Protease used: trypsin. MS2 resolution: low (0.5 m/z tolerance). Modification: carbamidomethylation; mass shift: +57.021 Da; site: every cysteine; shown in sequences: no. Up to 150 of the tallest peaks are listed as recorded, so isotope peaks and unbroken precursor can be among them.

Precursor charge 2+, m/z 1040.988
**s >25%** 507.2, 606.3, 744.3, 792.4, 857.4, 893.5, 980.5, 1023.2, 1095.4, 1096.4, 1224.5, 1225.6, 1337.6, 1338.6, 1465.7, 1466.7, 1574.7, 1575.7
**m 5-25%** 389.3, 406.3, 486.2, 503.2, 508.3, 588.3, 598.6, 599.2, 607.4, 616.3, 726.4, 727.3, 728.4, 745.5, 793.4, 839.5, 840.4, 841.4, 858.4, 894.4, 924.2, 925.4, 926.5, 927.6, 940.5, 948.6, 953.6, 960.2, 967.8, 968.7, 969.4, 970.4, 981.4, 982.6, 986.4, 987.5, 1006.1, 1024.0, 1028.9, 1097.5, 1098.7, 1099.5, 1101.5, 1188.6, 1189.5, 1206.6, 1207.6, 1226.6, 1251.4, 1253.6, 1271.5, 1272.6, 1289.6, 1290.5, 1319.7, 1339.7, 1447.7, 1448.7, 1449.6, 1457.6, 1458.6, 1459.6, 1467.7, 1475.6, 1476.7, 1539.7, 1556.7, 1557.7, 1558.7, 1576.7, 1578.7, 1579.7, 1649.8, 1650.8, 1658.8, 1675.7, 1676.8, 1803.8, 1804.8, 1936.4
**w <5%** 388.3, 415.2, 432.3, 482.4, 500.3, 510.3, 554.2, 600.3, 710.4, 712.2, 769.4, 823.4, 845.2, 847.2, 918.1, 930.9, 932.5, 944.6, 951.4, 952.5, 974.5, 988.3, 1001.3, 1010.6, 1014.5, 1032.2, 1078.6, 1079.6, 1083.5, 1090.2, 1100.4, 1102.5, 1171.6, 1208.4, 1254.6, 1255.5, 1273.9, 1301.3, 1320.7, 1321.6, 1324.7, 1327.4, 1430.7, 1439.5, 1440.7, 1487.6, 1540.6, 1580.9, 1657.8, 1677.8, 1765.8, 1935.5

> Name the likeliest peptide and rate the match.
  ANMDALQLEDSTWVTQMK - 0.99

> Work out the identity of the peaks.
1224.5 [y10], 1337.6 [y11], 1225.6 [y10 iso1], 507.2 [y4], 1095.4 [y9], 1465.7 [y12], 792.4 [y6], 1338.6 [y11 iso1], 606.3 [y5], 857.4 [b8], 980.5 [y8], 1096.4 [y9 iso1], 1575.7 [b14 iso1], 1466.7 [y12 iso1], 744.3 [b7], 1574.7 [b14], 893.5 [y7], 986.4 [b9], 840.4 [b8-NH3], 1557.7 [b14-NH3], 981.4 [y8 iso1], 727.3 [b7-NH3], 1101.5 [b10], 616.3 [b6], 599.2 [b6-NH3], 969.4 [b9-NH3], 508.3 [y4 iso1], 793.4 [y6 iso1], 1578.7 [y13], 1188.6 [b11], 1448.7 [y12-NH3], 1579.7 [y13 iso1], 1556.7 [b14-H2O], 1447.7 [y12-H2O], 858.4 [b8 iso1], 839.5 [b8-H2O], 1475.6 [b13], 1458.6 [b13-NH3], 1676.8 [b15 iso1], 948.6 [y16++], 894.4 [y7 iso1], 1271.5 [b12-H2O], 1558.7 [b14-NH3 iso1], 1449.6 [y12-NH3 iso1], 1675.7 [b15], 987.5 [b9 iso1], 1289.6 [b12], 841.4 [b8-NH3 iso1], 1206.6 [y10-H2O], 607.4 [y5 iso1], 1189.5 [b11 iso1], 1803.8 [b16], 970.4 [b9-NH3 iso1], 503.2 [b5], 406.3 [y3], 1804.8 [b16 iso1], 1649.8 [y14], 1457.6 [b13-H2O], 1650.8 [y14 iso1], 728.4 [b7-NH3 iso1], 745.5 [b7 iso1], 486.2 [b5-NH3], 1459.6 [b13-NH3 iso1], 1290.5 [b12 iso1], 1658.8 [b15-NH3], 726.4 [b7-H2O], 415.2 [b4-NH3], 1102.5 [b10 iso1], 1657.8 [b15-H2O], 388.3 [y3-H2O], 1078.6 [y9-NH3], 1171.6 [b11-NH3], 1083.5 [b10-H2O], 432.3 [b4], 600.3 [b6-NH3 iso1]

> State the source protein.
Sodium/calcium exchanger 3 (CGI_10016450, K1RGC9), residues 596 to 613 (not unique: other genes encoding it, 2).

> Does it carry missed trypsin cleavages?
No.

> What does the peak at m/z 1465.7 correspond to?
m/z 1465.7 represents y12, namely the last 12 residues (QLEDSTWVTQMK), charge 1+.